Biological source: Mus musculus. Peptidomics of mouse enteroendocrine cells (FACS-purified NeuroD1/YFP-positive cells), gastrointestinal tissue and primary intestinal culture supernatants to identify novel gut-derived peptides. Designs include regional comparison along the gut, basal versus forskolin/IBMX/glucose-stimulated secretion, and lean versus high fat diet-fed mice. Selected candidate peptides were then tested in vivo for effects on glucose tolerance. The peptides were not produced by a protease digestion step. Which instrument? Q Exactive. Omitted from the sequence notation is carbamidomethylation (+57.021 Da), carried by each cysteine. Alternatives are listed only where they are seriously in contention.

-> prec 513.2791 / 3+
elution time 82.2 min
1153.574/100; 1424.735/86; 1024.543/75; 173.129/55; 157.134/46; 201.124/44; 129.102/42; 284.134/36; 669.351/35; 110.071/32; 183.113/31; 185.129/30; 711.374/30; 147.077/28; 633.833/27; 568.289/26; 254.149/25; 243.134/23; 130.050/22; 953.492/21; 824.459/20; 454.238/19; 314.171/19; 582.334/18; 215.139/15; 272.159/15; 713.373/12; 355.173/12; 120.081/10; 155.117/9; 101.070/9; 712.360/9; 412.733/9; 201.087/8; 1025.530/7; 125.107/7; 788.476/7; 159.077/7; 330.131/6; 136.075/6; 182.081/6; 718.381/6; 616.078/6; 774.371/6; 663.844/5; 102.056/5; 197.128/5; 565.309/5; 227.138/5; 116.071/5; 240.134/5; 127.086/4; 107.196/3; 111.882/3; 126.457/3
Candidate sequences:
#1 LSAIEAELEKVAHQ, probability 0.99
Molecular formula: C67H112N18O23 | Intensity explained: 84% | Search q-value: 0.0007 | Protein's organism: Mus musculus | Neutral mass: 1536.815 Da
Explained peaks: imm. Q at 101.07, imm. E at 102.06, imm. H at 110.07, y1-17 at 130.05, y1 at 147.08, AI-28 internal at 157.13, SA internal at 159.08, a2 at 173.13, b2-18 at 183.11, AI internal at 185.13, EA internal at 201.09, b2 at 201.12, IE-28 internal at 215.14, IE internal at 243.13, b3-18 at 254.15, b3 at 272.16, y2 at 284.13, AIE internal at 314.17, y3 at 355.17, y7^2+ at 412.73, y4 at 454.24, y5-17 at 565.31, y10-18^2+ at 568.29, y5 at 582.33, y11^2+ at 633.83, y12^2+ at 669.35, y6 at 711.37, y7 at 824.46, y8 at 953.49, y9 at 1024.54, y10 at 1153.57, y13 at 1424.74